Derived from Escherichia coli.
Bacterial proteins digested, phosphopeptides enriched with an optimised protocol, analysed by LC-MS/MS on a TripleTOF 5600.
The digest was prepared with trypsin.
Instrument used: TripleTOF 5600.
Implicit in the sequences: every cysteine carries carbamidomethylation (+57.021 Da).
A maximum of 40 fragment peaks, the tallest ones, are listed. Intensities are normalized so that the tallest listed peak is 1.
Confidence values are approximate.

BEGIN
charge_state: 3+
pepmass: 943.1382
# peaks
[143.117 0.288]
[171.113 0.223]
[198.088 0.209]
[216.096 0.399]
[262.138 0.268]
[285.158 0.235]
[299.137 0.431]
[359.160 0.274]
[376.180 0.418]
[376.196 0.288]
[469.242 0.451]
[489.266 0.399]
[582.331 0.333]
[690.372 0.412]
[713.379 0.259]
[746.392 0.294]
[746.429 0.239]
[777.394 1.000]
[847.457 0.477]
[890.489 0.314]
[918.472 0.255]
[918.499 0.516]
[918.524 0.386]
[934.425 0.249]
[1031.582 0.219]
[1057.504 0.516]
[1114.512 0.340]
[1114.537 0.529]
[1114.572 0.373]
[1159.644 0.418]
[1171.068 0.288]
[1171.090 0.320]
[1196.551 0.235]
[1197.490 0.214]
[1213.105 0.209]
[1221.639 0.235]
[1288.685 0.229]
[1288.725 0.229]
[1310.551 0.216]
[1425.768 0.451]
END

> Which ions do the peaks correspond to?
[(262.138, "y(2) +DK"), (376.180, "y(3) +N"), (489.266, "y(4) +I"), (746.392, "y(7) +GTV"), (847.457, "y(8) +T"), (918.499, "y(9) +A"), (1031.582, "y(10) +I"), (1159.644, "y(12) +GA"), (1288.685, "y(13) +E"), (713.379, "y(14)(2+) +H"), (1057.504, "y(20)(2+)"), (1114.512, "y(21)(2+) +N"), (1171.068, "y(22)(2+) +L"), (171.113, "b(2) +AV"), (285.158, "b(3) +N"), (359.160, "y(3)-17"), (469.242, "b(5)-18"), (582.331, "b(6)-18"), (143.117, "a(2)"), (198.088, "internal NT-18"), (216.096, "internal NT")]

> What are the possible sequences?
AVNTTLNGGEQWMHEGAIATGTVINDK (high, 99%)

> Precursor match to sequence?
By calculation the m/z is 943.1275, which means an error of +11.4 ppm.

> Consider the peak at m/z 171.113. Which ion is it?
The peak at m/z 171.113 belongs to b(2), i.e. the first 2 residues (AV), charge 1+.

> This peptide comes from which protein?
Antigen 43 (flu, P39180), residues 146 to 172.

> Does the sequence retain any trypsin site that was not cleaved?
It has none.